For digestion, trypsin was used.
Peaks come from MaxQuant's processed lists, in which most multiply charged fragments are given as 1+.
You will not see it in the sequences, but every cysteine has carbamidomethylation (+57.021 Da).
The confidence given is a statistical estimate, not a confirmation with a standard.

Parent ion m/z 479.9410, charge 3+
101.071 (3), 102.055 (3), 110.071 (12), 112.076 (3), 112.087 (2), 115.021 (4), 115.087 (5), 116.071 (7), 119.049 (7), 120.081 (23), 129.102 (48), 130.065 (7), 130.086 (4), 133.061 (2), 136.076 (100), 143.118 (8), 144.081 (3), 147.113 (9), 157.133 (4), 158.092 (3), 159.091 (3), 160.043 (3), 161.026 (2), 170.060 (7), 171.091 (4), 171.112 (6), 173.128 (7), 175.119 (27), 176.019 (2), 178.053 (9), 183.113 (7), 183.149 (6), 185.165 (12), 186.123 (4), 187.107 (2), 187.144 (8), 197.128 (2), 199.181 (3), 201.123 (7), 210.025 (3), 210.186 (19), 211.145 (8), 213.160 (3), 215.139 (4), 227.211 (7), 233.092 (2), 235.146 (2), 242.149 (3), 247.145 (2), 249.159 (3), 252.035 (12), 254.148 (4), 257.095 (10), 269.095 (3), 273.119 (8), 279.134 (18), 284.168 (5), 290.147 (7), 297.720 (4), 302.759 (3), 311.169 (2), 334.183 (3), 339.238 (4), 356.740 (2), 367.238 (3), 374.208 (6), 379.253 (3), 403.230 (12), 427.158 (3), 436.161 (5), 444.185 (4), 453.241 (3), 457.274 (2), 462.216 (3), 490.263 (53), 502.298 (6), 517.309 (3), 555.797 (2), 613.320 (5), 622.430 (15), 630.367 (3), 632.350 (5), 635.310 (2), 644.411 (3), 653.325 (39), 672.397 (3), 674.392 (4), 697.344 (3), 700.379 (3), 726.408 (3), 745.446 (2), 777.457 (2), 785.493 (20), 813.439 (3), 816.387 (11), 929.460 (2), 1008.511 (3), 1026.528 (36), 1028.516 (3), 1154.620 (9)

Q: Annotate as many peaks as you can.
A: 175.119 is y1 +R; 290.147 is y2 +D; 403.230 is y3 +L; 490.263 is y4 +S; 653.325 is y5 +Y; 816.387 is y6 +Y; 1026.528 is y8 +PL; 1154.620 is y9 +K; 171.112 is b2 +LG; 622.430 is b6; 785.493 is b7 +Y; 632.350 is b11 2+; 158.092 is y1-NH3; 273.119 is y2-NH3; 635.310 is y5-H2O; 1008.511 is y8-H2O; 143.118 is a2; 173.128 is int. SL-CO; 183.113 is int. SL-H2O; 183.149 is int. PL-CO; 201.123 is int. SL; 211.145 is int. PL; 339.238 is int. IKP; 374.208 is int. PLY; 112.087 is imm(R-NH3); 136.076 is imm(Y)

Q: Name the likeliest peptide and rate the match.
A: LGIKPLYYSLDR (very high, 99%)

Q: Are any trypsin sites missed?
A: None.

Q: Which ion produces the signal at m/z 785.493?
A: For m/z 785.493, the assignment is b7: the first 7 residues (LGIKPLY), charge 1+.

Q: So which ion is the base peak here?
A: At m/z 136.076: imm(Y), corresponding to the immonium ion of tyrosine.